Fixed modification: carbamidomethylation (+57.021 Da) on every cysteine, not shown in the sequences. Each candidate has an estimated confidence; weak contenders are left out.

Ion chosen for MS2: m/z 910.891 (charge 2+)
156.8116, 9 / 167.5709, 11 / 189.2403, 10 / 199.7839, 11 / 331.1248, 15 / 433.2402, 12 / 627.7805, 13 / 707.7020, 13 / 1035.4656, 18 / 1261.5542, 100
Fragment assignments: y4+ (433.2402), y10+ (1035.4656), y12+ +PE (1261.5542), b4+ (331.1248)
Top hit: SGGETQPEGEGETETQGK
Confidence: tentative
Not ruled out: -

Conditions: The sample material stems from Homo sapiens. Experimental condition: material: retinal pigment epithelium, organelle-enriched fraction; clinical group: no AMD (Minnesota Grading System stage 1). The sample was digested using trypsin. Instrument: Orbitrap Fusion Lumos.